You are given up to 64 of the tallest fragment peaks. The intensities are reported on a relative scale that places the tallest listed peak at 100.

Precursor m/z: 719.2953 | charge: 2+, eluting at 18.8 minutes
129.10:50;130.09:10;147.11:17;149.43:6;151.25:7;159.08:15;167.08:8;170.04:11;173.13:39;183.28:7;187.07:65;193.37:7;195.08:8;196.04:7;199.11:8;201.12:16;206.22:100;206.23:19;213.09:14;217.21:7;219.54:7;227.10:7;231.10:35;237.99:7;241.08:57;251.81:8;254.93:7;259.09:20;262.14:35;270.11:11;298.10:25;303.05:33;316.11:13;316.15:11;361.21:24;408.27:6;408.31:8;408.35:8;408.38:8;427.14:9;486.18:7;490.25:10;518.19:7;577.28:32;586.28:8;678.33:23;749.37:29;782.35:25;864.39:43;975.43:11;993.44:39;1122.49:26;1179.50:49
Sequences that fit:
#1 EEGEEDATSEVDK (confidence 90%)
Modified residues: none; Precursor mass error: -2.1 ppm; Share of listed intensity explained: 60%; Bonds covered: 11 of 12; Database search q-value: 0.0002; Protein match: Secretogranin-1 (CHGB, P05060); Location: 264-276; Measured neutral mass: 1436.576 Da
Labelled peaks: {"129.10": "y(1)-H2O", "130.09": "y(1)-NH3", "147.11": "y(1)", "159.08": "int EG-CO", "187.07": "int EG", "231.10": "a(2)", "241.08": "b(2)-H2O", "259.09": "b(2)", "262.14": "y(2)", "298.10": "b(3)-H2O", "316.11": "b(3)", "316.15": "int SEV", "361.21": "y(3)", "427.14": "b(4)-H2O", "490.25": "y(4)", "577.28": "y(5)", "678.33": "y(6)", "749.37": "y(7)", "864.39": "y(8)", "975.43": "y(9)-H2O", "993.44": "y(9)", "1122.49": "y(10)", "1179.50": "y(11)"}

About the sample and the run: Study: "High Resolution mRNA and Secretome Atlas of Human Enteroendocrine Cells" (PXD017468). Sample: Homo sapiens. Human gut organoids were induced to form enteroendocrine cells by transient NEUROG3 expression to map the hormones and peptides these cells secrete. Conditioned media from forskolin-stimulated organoids were split by a 10 kDa filter, and the endogenous peptide filtrate was analysed by LC-MS. Ileal enteroendocrine organoid secretomes are compared with control organoids in triplicate. Conditions of this sample: material: organoid conditioned medium; treatment: forskolin; dose: 10 µM; time: 24 h secretion after 5 days differentiation; extract: 10 kDa filtrate, endogenous peptides. Digestion was done with trypsin. Run on Q Exactive HF, fragmented with HCD.